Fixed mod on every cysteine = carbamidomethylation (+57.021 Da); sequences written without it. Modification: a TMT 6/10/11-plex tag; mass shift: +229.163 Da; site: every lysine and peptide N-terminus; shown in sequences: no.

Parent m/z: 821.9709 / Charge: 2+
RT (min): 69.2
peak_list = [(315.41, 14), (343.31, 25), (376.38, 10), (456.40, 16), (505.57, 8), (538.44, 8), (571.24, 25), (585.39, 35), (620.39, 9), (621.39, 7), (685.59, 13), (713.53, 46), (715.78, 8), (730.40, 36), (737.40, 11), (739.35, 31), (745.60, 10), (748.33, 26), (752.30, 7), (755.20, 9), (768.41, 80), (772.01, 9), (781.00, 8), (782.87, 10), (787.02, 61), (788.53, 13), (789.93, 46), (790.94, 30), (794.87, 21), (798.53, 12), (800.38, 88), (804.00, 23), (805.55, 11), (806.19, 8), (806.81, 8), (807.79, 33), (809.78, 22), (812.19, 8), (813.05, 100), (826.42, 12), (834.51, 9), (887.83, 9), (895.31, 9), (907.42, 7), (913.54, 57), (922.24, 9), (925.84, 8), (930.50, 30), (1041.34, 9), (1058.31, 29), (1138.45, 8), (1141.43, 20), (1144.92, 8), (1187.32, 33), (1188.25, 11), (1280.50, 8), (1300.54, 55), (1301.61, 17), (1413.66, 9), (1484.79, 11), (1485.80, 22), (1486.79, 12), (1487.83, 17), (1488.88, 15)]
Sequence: IIEQLSPQAATSR [99%]
PTMs: only the fixed ones
Formula: C68[13C]4H124N19[15N]O23
Monoisotopic mass: 1641.9253 Da
Share of listed intensity explained: 40%
Bond coverage: 8 of 12
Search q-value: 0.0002
Protein match: DNA excision repair protein ERCC-6 (ERCC6, Q03468)
Precursor neutral mass: 1641.927 Da
Assigned peaks: 315.41 (a1) | 343.31 (b1) | 456.40 (b2) | 585.39 (b3) | 713.53 (b4) | 730.40 (y7) | 798.53 (a5) | 813.05 (parent-H2O^2+) | 826.42 (b5) | 913.54 (b6) | 930.50 (y9) | 1058.31 (y10) | 1138.45 (b8) | 1187.32 (y11) | 1188.25 (y11 isotope) | 1280.50 (b10) | 1300.54 (y12) | 1301.61 (y12 isotope)

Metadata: In terms of species, the sample is from Homo sapiens. Experimental condition: run type: fraction series; material: hiPSC-derived pancreatic endocrine cells and adult pancreatic islets (mixed in TMT pool); extract: basic pH reversed-phase peptide fraction. Protease: trypsin. Recorded with CID fragmentation (instrument: Orbitrap Fusion). MS2 resolution: low (0.5 m/z tolerance).